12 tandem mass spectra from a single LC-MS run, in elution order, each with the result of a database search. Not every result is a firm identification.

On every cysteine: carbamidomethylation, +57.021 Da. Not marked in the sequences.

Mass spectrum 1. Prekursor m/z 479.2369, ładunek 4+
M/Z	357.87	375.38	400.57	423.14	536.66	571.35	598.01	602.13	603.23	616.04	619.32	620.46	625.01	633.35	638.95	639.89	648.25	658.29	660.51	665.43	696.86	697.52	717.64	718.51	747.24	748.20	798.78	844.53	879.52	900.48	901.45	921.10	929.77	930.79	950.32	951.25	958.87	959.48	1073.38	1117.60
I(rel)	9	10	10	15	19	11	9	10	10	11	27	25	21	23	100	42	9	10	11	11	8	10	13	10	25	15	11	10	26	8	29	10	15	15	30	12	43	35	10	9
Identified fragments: none made
What it could be: no peptide assigned

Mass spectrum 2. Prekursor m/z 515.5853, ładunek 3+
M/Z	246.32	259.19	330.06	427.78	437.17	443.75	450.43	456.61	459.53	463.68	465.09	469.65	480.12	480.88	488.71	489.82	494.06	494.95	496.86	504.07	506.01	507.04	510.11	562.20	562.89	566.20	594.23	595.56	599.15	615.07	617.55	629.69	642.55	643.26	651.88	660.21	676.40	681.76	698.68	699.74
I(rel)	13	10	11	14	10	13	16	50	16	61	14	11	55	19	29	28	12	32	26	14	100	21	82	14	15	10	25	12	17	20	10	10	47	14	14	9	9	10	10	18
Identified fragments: none made
What it could be: no reliable match

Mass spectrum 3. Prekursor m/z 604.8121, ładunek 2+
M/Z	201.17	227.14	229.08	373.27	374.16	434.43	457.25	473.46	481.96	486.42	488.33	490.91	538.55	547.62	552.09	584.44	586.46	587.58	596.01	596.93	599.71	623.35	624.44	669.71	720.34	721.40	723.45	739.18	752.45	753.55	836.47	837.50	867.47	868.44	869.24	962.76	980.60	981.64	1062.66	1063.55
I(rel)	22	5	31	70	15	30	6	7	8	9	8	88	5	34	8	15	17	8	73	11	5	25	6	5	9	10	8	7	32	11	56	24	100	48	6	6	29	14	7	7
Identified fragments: y3 = 373.27; y4 = 488.33; b6 = 721.40; b7 = 836.47; b9 = 1062.66; parent-H2O^2 = 596.01; y3 iso1 = 374.16
What it could be:
* IEEDHPDLIK	0.50

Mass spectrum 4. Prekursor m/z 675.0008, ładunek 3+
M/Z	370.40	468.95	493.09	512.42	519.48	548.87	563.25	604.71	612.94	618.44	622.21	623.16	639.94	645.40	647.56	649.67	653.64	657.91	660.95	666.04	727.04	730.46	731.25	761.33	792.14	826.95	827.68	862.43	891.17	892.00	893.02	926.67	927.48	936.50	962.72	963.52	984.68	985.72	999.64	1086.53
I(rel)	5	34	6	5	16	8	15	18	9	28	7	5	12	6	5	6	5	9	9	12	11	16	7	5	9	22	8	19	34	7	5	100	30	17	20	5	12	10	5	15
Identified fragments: y5 = 563.25; y8 = 936.50; y8^2 = 468.95; y9^2 = 548.87; y10^2 = 612.94; y12^2 = 727.04; y14^2 = 826.95; y15^2 = 862.43; y16^2 = 891.17; y17^2 = 926.67; b5 = 370.40; b11 = 1086.53; b14^2 = 730.46
What it could be:
* VAAGAAEIDKCPYITDEAK isolated at M+1	0.90
PTMs: only the fixed ones
Matched intensity: 53%
Order not fixed by the main ion series: V1-A2, A6-E7, I8-D9, P12-I14, T15-K19

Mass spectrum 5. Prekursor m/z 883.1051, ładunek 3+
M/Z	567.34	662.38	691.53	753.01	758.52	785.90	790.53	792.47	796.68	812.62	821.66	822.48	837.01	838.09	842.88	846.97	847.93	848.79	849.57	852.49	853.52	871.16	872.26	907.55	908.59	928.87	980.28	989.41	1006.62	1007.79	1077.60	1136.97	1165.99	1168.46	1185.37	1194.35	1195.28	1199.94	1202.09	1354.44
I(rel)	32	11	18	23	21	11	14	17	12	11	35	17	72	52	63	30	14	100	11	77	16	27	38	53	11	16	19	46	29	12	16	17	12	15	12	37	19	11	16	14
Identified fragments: none made
What it could be: no confident match

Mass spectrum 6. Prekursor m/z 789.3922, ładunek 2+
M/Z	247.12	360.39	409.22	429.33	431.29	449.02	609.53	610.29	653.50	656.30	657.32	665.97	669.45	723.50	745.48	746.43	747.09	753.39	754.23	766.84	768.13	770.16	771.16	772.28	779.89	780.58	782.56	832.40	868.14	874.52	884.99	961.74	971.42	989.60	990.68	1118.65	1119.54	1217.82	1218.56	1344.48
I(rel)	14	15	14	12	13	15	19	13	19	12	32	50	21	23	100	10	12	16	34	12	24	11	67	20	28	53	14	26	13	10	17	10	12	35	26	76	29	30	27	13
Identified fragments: y7 = 745.48; y8 = 874.52; y9 = 989.60; y10 = 1118.65; y11 = 1217.82; y11^2 = 609.53; y12^2 = 665.97; b3 = 360.39; b7 = 832.40; parent-H2O^2 = 779.89; y7 iso1 = 746.43; y9 iso1 = 990.68; y10 iso1 = 1119.54
What it could be:
* FVLVEDEPEDGLSK isolated at M+1	0.90
PTMs: none
Matched intensity: 46%
Order not fixed by the main ion series: F1-V2, P8-K14

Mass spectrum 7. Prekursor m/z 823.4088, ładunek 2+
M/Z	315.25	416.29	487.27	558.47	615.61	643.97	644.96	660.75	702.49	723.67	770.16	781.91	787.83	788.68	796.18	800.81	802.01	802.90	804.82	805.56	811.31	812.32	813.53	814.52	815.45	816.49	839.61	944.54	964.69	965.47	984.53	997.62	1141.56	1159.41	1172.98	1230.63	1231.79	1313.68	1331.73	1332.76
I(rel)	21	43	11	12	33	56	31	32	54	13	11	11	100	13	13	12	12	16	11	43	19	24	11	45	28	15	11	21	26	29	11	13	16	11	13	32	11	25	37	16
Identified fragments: none made
What it could be: no reliable match

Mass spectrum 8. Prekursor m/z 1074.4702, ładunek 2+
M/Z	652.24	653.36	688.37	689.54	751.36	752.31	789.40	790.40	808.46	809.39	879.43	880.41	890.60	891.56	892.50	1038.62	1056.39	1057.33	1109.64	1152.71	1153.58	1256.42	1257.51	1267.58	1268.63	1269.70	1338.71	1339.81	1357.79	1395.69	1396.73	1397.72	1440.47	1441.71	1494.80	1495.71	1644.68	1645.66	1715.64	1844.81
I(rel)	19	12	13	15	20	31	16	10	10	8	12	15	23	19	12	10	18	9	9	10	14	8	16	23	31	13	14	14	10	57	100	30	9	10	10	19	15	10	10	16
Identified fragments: none made
What it could be: unassigned

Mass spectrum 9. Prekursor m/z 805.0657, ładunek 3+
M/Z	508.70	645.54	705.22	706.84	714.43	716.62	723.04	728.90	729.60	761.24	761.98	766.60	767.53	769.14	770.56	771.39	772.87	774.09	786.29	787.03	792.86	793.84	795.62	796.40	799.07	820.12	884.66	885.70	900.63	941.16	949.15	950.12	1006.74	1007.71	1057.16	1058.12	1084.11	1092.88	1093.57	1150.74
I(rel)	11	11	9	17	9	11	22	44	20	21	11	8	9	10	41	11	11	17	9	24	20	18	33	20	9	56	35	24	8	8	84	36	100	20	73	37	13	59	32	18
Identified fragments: none made
What it could be: unknown

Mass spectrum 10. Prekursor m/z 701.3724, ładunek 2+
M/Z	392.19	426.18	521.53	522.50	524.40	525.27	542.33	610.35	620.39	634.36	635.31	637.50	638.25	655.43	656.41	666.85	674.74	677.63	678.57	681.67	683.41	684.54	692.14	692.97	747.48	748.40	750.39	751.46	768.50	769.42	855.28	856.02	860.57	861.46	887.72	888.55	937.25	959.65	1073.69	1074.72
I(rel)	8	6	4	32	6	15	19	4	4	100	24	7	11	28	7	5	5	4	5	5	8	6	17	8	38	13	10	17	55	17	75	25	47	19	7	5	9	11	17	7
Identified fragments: none made
What it could be: no confident match

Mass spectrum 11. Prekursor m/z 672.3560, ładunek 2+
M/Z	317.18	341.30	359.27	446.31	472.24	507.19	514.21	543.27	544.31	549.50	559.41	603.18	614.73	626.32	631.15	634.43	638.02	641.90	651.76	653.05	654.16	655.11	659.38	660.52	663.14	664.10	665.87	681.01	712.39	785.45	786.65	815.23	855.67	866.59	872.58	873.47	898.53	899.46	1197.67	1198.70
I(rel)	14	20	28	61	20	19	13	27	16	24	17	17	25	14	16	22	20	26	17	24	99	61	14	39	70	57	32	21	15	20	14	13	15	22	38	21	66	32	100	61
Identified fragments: y3 = 359.27; y4 = 446.31; y5 = 543.27; y7 = 785.45; b5 = 559.41; b8 = 898.53; b11 = 1197.67; y3-H2O = 341.30; parent-H2O^2 = 663.14; b8 iso1 = 899.46; b11 iso1 = 1198.70
What it could be:
* GKEDEEIPSIVK	0.35

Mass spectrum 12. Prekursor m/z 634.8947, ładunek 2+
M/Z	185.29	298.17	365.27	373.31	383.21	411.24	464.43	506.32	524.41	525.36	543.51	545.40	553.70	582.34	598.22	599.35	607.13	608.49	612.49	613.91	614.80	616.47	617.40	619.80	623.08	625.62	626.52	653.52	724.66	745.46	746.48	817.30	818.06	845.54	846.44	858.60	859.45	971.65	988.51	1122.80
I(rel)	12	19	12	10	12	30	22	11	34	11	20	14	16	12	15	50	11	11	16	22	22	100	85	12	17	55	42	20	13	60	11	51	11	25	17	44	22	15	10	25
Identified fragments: none made
What it could be: none found

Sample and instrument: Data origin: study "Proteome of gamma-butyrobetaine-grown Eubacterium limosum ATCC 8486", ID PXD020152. The sample was sourced from Eubacterium limosum. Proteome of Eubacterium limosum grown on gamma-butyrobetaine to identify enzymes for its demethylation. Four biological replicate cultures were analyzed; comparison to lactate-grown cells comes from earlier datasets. The sample: strain: ATCC 8486; genome: CP019962.1; material: cells; treatment: gamma-butyrobetaine as growth substrate; dose: 50 mM; medium: defined anaerobic low salt medium. The proteins had been digested by trypsin. Acquisition was done on Orbitrap Fusion. Fragment tolerance: 0.5 m/z.